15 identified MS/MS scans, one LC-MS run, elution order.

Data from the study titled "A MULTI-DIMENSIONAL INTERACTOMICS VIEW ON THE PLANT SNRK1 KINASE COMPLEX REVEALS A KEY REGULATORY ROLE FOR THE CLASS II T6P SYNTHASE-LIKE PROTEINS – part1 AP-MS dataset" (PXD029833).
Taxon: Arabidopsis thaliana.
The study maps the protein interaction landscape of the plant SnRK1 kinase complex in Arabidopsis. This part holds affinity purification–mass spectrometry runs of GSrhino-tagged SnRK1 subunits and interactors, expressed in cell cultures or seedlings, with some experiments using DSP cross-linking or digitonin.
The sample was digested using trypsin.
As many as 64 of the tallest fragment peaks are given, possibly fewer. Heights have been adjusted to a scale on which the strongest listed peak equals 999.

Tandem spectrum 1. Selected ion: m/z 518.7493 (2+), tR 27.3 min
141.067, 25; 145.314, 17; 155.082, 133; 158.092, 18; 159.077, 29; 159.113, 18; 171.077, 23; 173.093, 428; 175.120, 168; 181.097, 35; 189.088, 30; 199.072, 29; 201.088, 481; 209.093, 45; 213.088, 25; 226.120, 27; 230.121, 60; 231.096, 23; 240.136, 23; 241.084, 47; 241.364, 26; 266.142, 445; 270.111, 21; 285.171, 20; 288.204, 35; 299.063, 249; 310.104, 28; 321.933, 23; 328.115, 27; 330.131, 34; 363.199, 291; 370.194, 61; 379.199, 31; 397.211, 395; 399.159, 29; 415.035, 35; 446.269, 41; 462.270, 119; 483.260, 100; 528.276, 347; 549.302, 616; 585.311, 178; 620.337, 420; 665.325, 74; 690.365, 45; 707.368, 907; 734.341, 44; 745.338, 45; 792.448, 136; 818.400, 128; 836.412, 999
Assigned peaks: 175.120 (y1 +R), 363.199 (y3 +ST), 462.270 (y4 +V), 549.302 (y5 +S), 620.337 (y6 +A), 707.368 (y7 +S), 836.412 (y8 +E), 201.088 (b2 +AE), 330.131 (b3 +E), 158.092 (y1-NH3), 818.400 (y8-H2O), 173.093 (a2), 141.067 (internal SA-H2O), 159.077 (internal SA), 171.077 (internal ST-H2O), 189.088 (internal ST)
Candidates:
  AEESASVSTR (99%)
Intensity explained: 62%

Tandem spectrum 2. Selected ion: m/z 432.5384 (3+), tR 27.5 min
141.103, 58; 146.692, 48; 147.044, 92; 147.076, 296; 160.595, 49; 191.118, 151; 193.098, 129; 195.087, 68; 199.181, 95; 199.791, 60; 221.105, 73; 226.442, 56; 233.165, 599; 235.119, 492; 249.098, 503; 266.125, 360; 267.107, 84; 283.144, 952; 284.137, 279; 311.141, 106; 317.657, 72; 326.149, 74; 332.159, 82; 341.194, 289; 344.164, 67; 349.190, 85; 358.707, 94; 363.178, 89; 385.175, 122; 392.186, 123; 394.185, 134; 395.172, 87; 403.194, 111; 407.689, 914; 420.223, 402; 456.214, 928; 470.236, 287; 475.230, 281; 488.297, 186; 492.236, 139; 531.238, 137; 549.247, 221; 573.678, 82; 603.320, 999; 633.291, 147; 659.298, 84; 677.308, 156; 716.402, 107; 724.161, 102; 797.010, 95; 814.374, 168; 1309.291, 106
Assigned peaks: 341.194 (y3 +HGK), 470.236 (y4 +E), 633.291 (y5 +Y), 349.190 (b3 +KGY), 420.223 (b4 +A), 332.159 (b6 2+ +EN), 403.194 (b4-NH3)
Candidates:
  KGYAENYEHGK (90%)
Intensity explained: 12%

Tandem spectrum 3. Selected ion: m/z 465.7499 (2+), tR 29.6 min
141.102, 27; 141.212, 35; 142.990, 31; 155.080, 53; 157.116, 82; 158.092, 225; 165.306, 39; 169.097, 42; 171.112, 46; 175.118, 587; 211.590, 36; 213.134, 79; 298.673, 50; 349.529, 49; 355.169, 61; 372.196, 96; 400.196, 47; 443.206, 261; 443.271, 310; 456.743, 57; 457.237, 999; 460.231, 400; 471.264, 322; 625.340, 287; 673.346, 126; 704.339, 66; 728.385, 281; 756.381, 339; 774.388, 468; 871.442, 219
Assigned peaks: 175.118 (y1 +R), 460.231 (y4 +PGM), 673.346 (y6 +NV), 774.388 (y7 +T), 372.196 (b3 +RTN), 471.264 (b4 +V), 625.340 (b6 +PG), 756.381 (b7 +M), 158.092 (y1-NH3), 443.206 (y4-NH3), 355.169 (b3-NH3), 443.271 (a4), 728.385 (a7), 456.743 (p-H2O 2+), 457.237 (p-NH3 2+), 155.080 (internal PG)
Candidates:
  RTNVPGMR (99%)
Intensity explained: 85%

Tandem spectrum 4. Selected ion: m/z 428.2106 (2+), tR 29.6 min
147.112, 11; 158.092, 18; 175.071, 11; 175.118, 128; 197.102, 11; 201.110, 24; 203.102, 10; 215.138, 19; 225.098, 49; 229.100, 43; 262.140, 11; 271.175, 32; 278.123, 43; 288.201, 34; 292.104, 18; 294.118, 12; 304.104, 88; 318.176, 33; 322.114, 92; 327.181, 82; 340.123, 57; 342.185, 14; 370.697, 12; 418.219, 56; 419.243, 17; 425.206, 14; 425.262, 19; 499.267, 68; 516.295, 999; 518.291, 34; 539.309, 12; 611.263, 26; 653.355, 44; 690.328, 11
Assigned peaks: 175.118 (y1 +R), 288.201 (y2 +L), 419.243 (y3 +M), 516.295 (y4 +P), 653.355 (y5 +H), 327.181 (y5 2+), 370.697 (y6 2+ +S), 340.123 (b3 +DSH), 158.092 (y1-NH3), 271.175 (y2-NH3), 499.267 (y4-NH3), 322.114 (b3-H2O), 175.071 (a2), 197.102 (internal SH-CO), 225.098 (internal SH), 229.100 (internal PM), 342.185 (internal PML)
Candidates:
  DSHPMLR (99%)
Intensity explained: 80%; Taxon: Arabidopsis thaliana

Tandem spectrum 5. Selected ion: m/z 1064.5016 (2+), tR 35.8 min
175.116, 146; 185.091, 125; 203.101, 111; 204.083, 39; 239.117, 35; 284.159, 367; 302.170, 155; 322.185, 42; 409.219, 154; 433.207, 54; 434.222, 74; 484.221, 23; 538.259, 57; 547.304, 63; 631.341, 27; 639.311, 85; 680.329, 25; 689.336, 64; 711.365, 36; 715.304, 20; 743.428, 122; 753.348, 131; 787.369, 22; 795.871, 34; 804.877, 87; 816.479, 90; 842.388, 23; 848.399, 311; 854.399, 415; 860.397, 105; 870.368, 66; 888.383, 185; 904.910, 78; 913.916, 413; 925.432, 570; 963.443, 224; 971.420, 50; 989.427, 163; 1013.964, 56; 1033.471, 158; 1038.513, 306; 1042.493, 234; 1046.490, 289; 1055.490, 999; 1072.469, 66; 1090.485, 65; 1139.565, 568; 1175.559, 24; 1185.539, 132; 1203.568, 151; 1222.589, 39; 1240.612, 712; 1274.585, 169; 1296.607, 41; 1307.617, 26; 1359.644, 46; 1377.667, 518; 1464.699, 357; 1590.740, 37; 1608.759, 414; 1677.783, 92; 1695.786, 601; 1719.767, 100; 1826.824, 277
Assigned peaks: 175.116 (y1 +R), 322.185 (y2 +F), 409.219 (y3 +S), 538.259 (y4 +E), 639.311 (y5 +T), 753.348 (y6 +N), 854.399 (y7 +T), 925.432 (y8 +A), 1038.513 (y9 +L), 1139.565 (y10 +T), 1240.612 (y11 +T), 1377.667 (y12 +H), 689.336 (y12 2+), 1464.699 (y13 +S), 1608.759 (y15 +GS), 804.877 (y15 2+), 1695.786 (y16 +S), 848.399 (y16 2+), 1826.824 (y17 +M), 913.916 (y17 2+), 963.443 (y18 2+ +V), 1013.964 (y19 2+ +T), 203.101 (b2 +TT), 302.170 (b3 +V), 433.207 (b4 +M), 888.383 (b9), 989.427 (b10 +T), 1090.485 (b11 +T), 1203.568 (b12 +L), 1274.585 (b13 +A), 1590.740 (b16 +TNT), 795.871 (b16 2+), 1719.767 (b17 +E), 860.397 (b17 2+), 1222.589 (y11-H2O), 1359.644 (y12-H2O), 680.329 (y12-H2O 2+), 1677.783 (y16-H2O), 904.910 (y17-H2O 2+), 185.091 (b2-H2O), 284.159 (b3-H2O), 870.368 (b9-H2O), 971.420 (b10-H2O), 1072.469 (b11-H2O), 1185.539 (b12-H2O), 787.369 (b16-NH3 2+), 1175.559 (a12), 1055.490 (p-H2O 2+)
Candidates:
  TTVMSGSSHTTLATNTESFR (99%)
Intensity explained: 88%

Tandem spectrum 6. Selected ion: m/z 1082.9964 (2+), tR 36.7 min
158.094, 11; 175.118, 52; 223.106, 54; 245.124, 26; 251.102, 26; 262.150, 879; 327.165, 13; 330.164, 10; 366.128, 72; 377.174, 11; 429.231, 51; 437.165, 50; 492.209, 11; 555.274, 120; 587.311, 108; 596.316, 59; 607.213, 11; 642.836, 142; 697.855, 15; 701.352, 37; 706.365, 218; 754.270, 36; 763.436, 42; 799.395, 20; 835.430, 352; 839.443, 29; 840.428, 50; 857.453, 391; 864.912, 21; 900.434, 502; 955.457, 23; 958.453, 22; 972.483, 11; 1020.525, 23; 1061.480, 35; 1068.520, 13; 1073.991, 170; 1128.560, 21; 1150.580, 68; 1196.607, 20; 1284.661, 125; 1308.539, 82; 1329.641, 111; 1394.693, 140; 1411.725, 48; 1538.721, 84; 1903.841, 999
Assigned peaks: 175.118 (y1 +R), 262.150 (y2 +S), 377.174 (y3 +D), 587.311 (y5 +PI), 857.453 (y7 +NR), 972.483 (y8 +D), 1411.725 (y13), 706.365 (y13 2+), 799.395 (y15 2+ +GE), 864.912 (y16 2+ +M), 900.434 (y17 2+ +A), 251.102 (b2 +SY), 366.128 (b3 +D), 437.165 (b4 +A), 754.270 (b7 +MGE), 1308.539 (b13), 1903.841 (b18), 158.094 (y1-NH3), 245.124 (y2-NH3), 839.443 (y7-H2O), 840.428 (y7-NH3), 955.457 (y8-NH3), 1196.607 (y11-NH3), 1394.693 (y13-NH3), 697.855 (y13-NH3 2+), 607.213 (b6-H2O), 223.106 (a2), 1073.991 (p-H2O 2+), 327.165 (internal PTGA), 555.274 (internal PTGAID)
Candidates:
  SYDAMGEPTGAIDNRPIDSR (99%)
Intensity explained: 78%

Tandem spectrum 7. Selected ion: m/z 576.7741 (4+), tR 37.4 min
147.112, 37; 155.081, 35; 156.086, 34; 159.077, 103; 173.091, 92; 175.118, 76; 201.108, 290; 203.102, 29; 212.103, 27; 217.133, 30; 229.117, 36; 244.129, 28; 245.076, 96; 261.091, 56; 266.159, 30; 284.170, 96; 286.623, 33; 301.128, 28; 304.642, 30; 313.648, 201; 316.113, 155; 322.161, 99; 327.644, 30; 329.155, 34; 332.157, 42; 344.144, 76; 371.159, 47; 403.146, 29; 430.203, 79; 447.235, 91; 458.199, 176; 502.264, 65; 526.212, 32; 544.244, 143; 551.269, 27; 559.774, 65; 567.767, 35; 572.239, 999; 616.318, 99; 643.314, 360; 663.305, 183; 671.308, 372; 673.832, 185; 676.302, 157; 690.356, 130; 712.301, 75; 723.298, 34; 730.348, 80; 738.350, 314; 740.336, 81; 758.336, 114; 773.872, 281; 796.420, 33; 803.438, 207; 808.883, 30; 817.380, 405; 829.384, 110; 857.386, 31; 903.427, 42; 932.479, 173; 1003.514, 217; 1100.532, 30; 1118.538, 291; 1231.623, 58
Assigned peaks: 147.112 (y1 +K), 284.170 (y2 +H), 447.235 (y3 +Y), 690.356 (y5 +DK), 803.438 (y6 +L), 932.479 (y7 +E), 1003.514 (y8 +A), 502.264 (y8 2+), 1118.538 (y9 +D), 559.774 (y9 2+), 1231.623 (y10 +L), 616.318 (y10 2+), 673.832 (y11 2+ +D), 738.350 (y12 2+ +E), 773.872 (y13 2+ +A), 817.380 (y14 2+ +S), 329.155 (b3 +GRD), 458.199 (b4 +E), 572.239 (b5 +N), 286.623 (b5 2+), 671.308 (b6 +V), 758.336 (b7 +S), 829.384 (b8 +A), 266.159 (y2-H2O), 430.203 (y3-NH3), 1100.532 (y9-H2O), 551.269 (y9-NH3 2+), 327.644 (b6-NH3 2+), 740.336 (b7-H2O), 371.159 (b7-NH3 2+), 544.244 (a5), 643.314 (a6), 730.348 (a7), 159.077 (internal SA), 229.117 (internal DL), 244.129 (internal DK), 245.076 (internal DE), 301.128 (internal YH), 316.113 (internal AED), 344.144 (internal DLD), 403.146 (internal SAED)
Candidates:
  GRDENVSAEDLDAELDKYHK (99%)
Intensity explained: 78%

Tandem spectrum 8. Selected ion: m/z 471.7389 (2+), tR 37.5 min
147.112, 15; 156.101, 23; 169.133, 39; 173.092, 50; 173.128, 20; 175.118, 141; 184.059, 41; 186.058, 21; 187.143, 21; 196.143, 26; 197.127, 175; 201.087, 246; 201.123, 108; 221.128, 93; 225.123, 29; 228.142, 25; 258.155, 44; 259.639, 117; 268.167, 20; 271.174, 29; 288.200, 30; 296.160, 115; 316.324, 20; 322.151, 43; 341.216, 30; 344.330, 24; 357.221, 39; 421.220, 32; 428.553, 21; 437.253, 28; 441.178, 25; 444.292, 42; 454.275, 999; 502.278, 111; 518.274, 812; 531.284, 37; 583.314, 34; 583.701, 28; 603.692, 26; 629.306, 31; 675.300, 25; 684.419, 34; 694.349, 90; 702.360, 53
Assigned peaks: 175.118 (y1 +R), 322.151 (y2 +M[Oxidation]), 421.220 (y3 +V), 518.274 (y4 +P), 259.639 (y4 2+), 225.123 (b2 +[Gln->pyro-Glu]-QI), 296.160 (b3 +A), 258.155 (y2-CH4SO), 357.221 (y3-CH4SO), 454.275 (y4-CH4SO), 583.314 (y5-CH4SO), 629.306 (y5-H2O), 197.127 (a2), 268.167 (a3)
Candidates:
  [Gln->pyro-Glu]-QIAEPVM[Oxidation]R (99%)
Intensity explained: 66%; Taxon: Arabidopsis thaliana

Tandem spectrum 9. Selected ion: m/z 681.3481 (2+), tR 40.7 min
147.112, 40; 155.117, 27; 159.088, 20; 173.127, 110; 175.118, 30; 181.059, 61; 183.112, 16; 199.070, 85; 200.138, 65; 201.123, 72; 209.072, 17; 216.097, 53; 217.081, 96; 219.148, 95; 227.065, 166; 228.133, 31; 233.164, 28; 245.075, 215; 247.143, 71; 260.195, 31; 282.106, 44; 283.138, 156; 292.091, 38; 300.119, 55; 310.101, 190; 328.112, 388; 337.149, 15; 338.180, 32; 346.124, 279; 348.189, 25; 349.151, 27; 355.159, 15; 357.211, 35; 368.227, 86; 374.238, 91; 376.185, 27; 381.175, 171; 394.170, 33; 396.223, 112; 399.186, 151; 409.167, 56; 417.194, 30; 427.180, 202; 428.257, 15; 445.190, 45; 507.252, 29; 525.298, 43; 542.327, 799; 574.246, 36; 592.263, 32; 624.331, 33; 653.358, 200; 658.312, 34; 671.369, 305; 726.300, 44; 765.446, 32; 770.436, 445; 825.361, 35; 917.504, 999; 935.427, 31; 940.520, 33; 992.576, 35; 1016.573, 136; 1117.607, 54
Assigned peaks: 147.112 (y1 +K), 260.195 (y2 +I), 374.238 (y3 +N), 542.327 (y5 +PA), 671.369 (y6 +E), 770.436 (y7 +V), 917.504 (y8 +F), 1016.573 (y9 +V), 245.075 (b2 +ED), 346.124 (b3 +T), 445.190 (b4 +V), 592.263 (b5 +F), 357.211 (y3-NH3), 525.298 (y5-NH3), 653.358 (y6-H2O), 227.065 (b2-H2O), 328.112 (b3-H2O), 427.180 (b4-H2O), 574.246 (b5-H2O), 217.081 (a2), 417.194 (a4), 173.127 (internal TV-CO), 183.112 (internal TV-H2O), 200.138 (internal NI-CO), 201.123 (internal TV), 219.148 (internal VF-CO), 228.133 (internal NI), 247.143 (internal VF), 283.138 (internal PAN), 348.189 (internal TVF), 376.185 (internal FVE), 396.223 (internal PANI)
Candidates:
  EDTVFVEPANIK (99%)
Intensity explained: 77%

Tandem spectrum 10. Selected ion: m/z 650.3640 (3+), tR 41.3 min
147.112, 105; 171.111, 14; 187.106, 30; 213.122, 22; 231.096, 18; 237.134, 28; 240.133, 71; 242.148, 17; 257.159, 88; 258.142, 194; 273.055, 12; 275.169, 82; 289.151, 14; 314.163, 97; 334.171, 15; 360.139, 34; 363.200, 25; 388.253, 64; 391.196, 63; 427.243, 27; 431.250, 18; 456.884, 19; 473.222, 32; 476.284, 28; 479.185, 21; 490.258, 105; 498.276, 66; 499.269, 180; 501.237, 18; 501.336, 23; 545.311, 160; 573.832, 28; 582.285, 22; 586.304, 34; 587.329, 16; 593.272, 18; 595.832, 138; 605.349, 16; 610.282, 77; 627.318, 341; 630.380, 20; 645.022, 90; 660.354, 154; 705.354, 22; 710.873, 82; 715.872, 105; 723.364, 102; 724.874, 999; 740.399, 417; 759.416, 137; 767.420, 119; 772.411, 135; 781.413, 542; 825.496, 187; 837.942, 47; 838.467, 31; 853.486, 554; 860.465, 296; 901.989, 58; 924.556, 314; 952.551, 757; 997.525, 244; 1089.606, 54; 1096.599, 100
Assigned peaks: 147.112 (y1 +K), 275.169 (y2 +Q), 388.253 (y3 +L), 501.336 (y4 +L), 630.380 (y5 +E), 759.416 (y6 +E), 860.465 (y7 +T), 997.525 (y8 +H), 499.269 (y8 2+), 1096.599 (y9 +V), 605.349 (y10 2+ +L), 498.276 (b4), 627.318 (b5 +E), 314.163 (b5 2+), 740.399 (b6 +L), 853.486 (b7 +L), 427.243 (b7 2+), 952.551 (b8 +V), 1089.606 (b9 +H), 545.311 (b9 2+), 595.832 (b10 2+ +T), 660.354 (b11 2+ +E), 724.874 (b12 2+ +E), 781.413 (b13 2+ +L), 901.989 (b15 2+ +LQ), 257.159 (y2-H2O), 258.142 (y2-NH3), 490.258 (y8-H2O 2+), 610.282 (b5-NH3), 723.364 (b6-NH3), 715.872 (b12-H2O 2+), 772.411 (b13-H2O 2+), 825.496 (a7), 924.556 (a8), 231.096 (internal TE), 237.134 (internal VH), 242.148 (internal LQ), 360.139 (internal TEE), 473.222 (internal TEEL)
Candidates:
  RVNQELLVHTEELLQK (99%)
Intensity explained: 89%; Taxon: Arabidopsis thaliana

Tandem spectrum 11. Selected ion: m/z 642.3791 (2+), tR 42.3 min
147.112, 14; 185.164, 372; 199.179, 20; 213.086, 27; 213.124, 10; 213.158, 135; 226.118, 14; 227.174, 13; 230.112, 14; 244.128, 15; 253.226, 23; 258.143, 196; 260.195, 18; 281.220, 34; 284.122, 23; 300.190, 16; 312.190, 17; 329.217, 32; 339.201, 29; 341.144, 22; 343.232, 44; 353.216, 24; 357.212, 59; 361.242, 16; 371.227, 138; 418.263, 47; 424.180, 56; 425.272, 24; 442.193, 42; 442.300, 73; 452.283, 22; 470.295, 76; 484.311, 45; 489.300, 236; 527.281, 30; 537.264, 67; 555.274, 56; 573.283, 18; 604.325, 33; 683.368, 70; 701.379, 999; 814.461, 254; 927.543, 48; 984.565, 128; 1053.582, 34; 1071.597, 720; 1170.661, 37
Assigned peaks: 147.112 (y1 +K), 260.195 (y2 +L), 361.242 (y3 +T), 418.263 (y4 +G), 489.300 (y5 +A), 604.325 (y6 +D), 701.379 (y7 +P), 814.461 (y8 +I), 927.543 (y9 +L), 984.565 (y10 +G), 1071.597 (y11 +S), 1170.661 (y12 +V), 213.158 (b2 +LV), 300.190 (b3 +S), 357.212 (b4 +G), 470.295 (b5 +L), 343.232 (y3-H2O), 683.368 (y7-H2O), 1053.582 (y11-H2O), 339.201 (b4-H2O), 452.283 (b5-H2O), 185.164 (a2), 329.217 (a4), 442.300 (a5), 199.179 (internal LI-CO), 213.086 (internal PD), 226.118 (internal VSG-H2O), 227.174 (internal LI), 230.112 (internal AGT), 244.128 (internal VSG), 258.143 (internal SGL), 284.122 (internal PDA), 341.144 (internal PDAG), 371.227 (internal SGLI), 442.193 (internal PDAGT), 555.274 (internal PDAGTL)
Candidates:
  LVSGLIPDAGTLK (99%)
Intensity explained: 92%

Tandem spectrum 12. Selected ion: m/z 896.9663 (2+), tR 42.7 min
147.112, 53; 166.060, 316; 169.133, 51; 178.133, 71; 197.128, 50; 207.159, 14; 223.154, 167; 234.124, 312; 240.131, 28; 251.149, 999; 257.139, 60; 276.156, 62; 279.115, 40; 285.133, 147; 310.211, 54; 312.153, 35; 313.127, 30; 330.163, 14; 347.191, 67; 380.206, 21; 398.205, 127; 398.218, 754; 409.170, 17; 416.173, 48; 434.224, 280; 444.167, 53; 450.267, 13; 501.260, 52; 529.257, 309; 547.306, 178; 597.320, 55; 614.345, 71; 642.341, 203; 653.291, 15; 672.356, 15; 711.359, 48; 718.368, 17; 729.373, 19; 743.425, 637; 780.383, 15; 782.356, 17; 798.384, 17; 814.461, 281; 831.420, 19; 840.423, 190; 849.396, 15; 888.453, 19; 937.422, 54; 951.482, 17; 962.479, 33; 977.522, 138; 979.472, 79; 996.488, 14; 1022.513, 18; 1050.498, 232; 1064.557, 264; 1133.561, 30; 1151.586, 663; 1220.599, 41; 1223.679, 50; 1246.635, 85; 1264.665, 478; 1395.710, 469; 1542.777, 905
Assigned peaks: 147.112 (y1 +K), 276.156 (y2 +E), 347.191 (y3 +A), 434.224 (y4 +S), 547.306 (y5 +I), 743.425 (y7 +PV), 814.461 (y8 +A), 977.522 (y9 +Y), 1064.557 (y10 +S), 1151.586 (y11 +S), 1264.665 (y12 +L), 1395.710 (y13 +M), 1542.777 (y14 +F), 840.423 (y15 2+ +H), 251.149 (b2 +IH), 398.218 (b3 +F), 529.257 (b4 +M), 642.341 (b5 +L), 729.373 (b6 +S), 979.472 (b8 +SY), 1050.498 (b9 +A), 1246.635 (b11 +PV), 330.163 (y3-NH3), 831.420 (y15-H2O 2+), 380.206 (b3-H2O), 711.359 (b6-H2O), 798.384 (b7-H2O), 223.154 (a2), 501.260 (a4), 614.345 (a5), 1022.513 (a9), 888.453 (p-NH3 2+), 169.133 (internal PV-CO), 197.128 (internal PV), 257.139 (internal HF-CO), 279.115 (internal FM), 285.133 (internal HF), 310.211 (internal PVI), 409.170 (internal SSYA), 416.173 (internal HFM), 597.320 (internal PVISAE)
Candidates:
  IHFMLSSYAPVISAEK (99%)
Intensity explained: 86%

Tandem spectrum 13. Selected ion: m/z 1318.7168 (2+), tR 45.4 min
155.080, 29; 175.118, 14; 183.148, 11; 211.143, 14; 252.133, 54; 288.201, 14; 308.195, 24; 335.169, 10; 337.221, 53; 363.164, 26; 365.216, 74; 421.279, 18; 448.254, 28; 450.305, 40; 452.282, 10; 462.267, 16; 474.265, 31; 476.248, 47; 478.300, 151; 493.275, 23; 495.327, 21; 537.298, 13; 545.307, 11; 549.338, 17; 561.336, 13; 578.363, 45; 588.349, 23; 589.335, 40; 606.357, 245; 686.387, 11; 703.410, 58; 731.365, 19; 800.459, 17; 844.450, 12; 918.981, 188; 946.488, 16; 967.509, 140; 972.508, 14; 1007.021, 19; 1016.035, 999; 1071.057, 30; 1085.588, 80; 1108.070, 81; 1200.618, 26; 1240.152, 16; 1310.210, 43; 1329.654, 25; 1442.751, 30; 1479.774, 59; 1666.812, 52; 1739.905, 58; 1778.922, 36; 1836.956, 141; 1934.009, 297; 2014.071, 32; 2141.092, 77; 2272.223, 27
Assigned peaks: 175.118 (y1 +R), 288.201 (y2 +I), 474.265 (y4 +GE), 731.365 (y6 +QE), 844.450 (y7 +I), 972.508 (y8 +Q), 1085.588 (y9 +L), 1200.618 (y10 +D), 1329.654 (y11 +E), 1442.751 (y12 +L), 1739.905 (y15 +PSL), 1836.956 (y16 +P), 918.981 (y16 2+), 1934.009 (y17 +P), 967.509 (y17 2+), 1016.035 (y18 2+ +P), 2272.223 (y20 +LQ), 155.080 (b2 +GP), 252.133 (b3 +P), 365.216 (b4 +L), 478.300 (b5 +L), 606.357 (b6 +Q), 703.410 (b7 +P), 800.459 (b8 +P), 1007.021 (y18-H2O 2+), 2141.092 (y19-H2O), 1071.057 (y19-H2O 2+), 588.349 (b6-H2O), 589.335 (b6-NH3), 686.387 (b7-NH3), 337.221 (a4), 450.305 (a5), 578.363 (a6), 183.148 (internal PL-CO), 211.143 (internal PL), 308.195 (internal PPL), 421.279 (internal PPLL), 452.282 (internal PLLQ), 476.248 (internal PPPPS), 549.338 (internal PPLLQ)
Candidates:
  GPPLLQPPPPSLLEDLQIQEGEIR (99%)
Intensity explained: 87%

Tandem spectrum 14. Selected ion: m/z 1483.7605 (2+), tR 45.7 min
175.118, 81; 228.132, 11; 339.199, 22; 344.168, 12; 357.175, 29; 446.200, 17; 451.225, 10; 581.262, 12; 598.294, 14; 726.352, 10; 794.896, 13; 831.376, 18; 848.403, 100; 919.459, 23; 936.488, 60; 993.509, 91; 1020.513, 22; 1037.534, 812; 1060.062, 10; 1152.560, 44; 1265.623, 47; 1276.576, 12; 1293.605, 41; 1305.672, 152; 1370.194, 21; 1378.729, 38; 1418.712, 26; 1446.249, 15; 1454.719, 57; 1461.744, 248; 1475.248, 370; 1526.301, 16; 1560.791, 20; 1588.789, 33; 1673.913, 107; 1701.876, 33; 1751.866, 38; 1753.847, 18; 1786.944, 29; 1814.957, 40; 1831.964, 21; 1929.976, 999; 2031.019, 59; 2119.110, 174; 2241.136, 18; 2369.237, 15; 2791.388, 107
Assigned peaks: 175.118 (y1 +R), 451.225 (y3 +FE), 598.294 (y4 +F), 726.352 (y5 +Q), 936.488 (y7 +PL), 1037.534 (y8 +T), 1152.560 (y9 +D), 1378.729 (y11 +LI), 1673.913 (y14 +PVV), 2119.110 (y18), 1060.062 (y18 2+), 1305.672 (y22 2+), 1370.194 (y23 2+ +E), 228.132 (b2 +IN), 357.175 (b3 +E), 848.403 (b7), 1293.605 (b11), 1588.789 (b14 +PVV), 794.896 (b14 2+), 1701.876 (b15 +L), 1814.957 (b16 +I), 1929.976 (b17 +D), 2031.019 (b18 +T), 2369.237 (b21 +PLQ), 581.262 (y4-NH3), 919.459 (y7-NH3), 1020.513 (y8-NH3), 1418.712 (y24-NH3 2+), 831.376 (b7-NH3), 1276.576 (b11-NH3), 1560.791 (a14), 1475.248 (p-NH3 2+), 339.199 (internal PLQ), 446.200 (internal PGYQ)
Candidates:
  INEMFGRPGYQPVVLIDTPLQFFER (99%)
Intensity explained: 83%; Taxon: Arabidopsis thaliana

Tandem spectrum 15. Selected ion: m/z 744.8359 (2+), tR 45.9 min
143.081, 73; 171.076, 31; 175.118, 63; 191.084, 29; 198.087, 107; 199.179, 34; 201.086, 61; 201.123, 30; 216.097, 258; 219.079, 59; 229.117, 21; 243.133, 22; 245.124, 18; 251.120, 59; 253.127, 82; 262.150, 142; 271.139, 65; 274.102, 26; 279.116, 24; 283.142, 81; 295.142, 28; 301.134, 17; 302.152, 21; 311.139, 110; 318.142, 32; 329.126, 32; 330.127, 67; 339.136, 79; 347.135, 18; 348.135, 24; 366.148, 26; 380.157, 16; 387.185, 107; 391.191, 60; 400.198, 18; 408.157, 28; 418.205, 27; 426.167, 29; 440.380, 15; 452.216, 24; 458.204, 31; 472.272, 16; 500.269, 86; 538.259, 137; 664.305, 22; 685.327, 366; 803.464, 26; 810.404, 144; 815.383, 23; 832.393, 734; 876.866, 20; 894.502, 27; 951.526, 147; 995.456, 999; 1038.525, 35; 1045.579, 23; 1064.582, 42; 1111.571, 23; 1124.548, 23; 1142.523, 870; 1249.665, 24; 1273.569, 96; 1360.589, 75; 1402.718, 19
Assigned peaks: 175.118 (y1 +R), 262.150 (y2 +S), 391.191 (y3 +E), 538.259 (y4 +F), 685.327 (y5 +F), 832.393 (y6 +F), 995.456 (y7 +Y), 1142.523 (y8 +F), 1273.569 (y9 +M), 1360.589 (y10 +S), 216.097 (b3 +GAS), 347.135 (b4 +M), 245.124 (y2-NH3), 198.087 (b3-H2O), 329.126 (b4-H2O), 191.084 (internal SM-CO), 219.079 (internal SM), 251.120 (internal MF-CO), 279.116 (internal MF), 283.142 (internal FY-CO), 295.142 (internal FF), 311.139 (internal FY), 348.135 (internal SMF-H2O), 366.148 (internal SMF), 458.204 (internal FYF)
Candidates:
  GASMFYFFFESR (99%)
Intensity explained: 73%; Taxon: Arabidopsis thaliana